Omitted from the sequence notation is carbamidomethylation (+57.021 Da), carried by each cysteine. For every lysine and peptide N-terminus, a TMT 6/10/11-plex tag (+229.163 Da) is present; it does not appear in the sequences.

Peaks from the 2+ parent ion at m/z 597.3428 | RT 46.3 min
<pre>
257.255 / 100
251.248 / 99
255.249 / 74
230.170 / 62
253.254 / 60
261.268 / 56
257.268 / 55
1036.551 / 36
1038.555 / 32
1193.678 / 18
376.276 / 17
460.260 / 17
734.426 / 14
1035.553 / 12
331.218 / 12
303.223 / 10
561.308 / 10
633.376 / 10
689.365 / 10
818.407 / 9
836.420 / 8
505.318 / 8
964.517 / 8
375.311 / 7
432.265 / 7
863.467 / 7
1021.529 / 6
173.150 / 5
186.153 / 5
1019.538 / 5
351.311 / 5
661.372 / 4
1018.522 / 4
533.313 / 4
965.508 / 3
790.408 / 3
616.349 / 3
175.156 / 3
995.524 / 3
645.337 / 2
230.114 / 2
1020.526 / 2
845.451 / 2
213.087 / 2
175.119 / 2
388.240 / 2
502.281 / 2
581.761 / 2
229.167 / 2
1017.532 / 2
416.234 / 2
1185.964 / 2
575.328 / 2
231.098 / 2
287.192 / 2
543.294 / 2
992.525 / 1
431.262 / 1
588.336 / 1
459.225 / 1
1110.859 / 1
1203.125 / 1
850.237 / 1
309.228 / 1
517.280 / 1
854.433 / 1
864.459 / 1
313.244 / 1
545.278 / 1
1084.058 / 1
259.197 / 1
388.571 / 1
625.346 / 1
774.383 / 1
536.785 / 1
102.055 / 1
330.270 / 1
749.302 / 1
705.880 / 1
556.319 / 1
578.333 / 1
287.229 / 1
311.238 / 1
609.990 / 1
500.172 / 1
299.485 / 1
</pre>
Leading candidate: TETAGEK
ID confidence: fairly confident, 95%
Monoisotopic mass: 1192.6705 Da
Explained intensity: 26%
Bonds covered: 5 of 6
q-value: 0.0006
Protein: U3 small nucleolar RNA-associated protein 14 (MGAL_10B070254, A0A8B6H1C1)
Organism: Mytilus galloprovincialis
Observed mass: 1192.671 Da
Order not fixed by the main ion series: A4-G5
Fragment matches: imm. E at 102.055 | intact tag at 230.170 | a1 at 303.223 | b1 at 331.218 | y1 at 376.276 | a2 at 432.265 | b2 at 460.260 | y2 at 505.318 | a3 at 533.313 | b3-H2O at 543.294 | b3 at 561.308 | prec-H2O++ at 588.336 | y4-NH3 at 616.349 | y4 at 633.376 | a5 at 661.372 | b5 at 689.365 | y5 at 734.426 | b6 at 818.407 | y6-H2O at 845.451 | y6 at 863.467 | prec at 1193.678

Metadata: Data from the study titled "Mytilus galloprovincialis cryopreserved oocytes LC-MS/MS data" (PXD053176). Sample origin: Mytilus galloprovincialis. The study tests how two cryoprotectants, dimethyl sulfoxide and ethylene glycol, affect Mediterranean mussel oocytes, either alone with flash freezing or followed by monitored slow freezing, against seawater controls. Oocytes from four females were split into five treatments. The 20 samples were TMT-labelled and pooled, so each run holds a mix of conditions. Recorded for this sample: material: oocytes; multiplexed conditions: seawater control, DMSO 1.5 M, ethylene glycol 1.5 M, each cryoprotectant with flash freezing or monitored slow freezing; fraction: 2. Proteolysis was carried out with trypsin. Note that the instrument was LTQ Orbitrap Elite.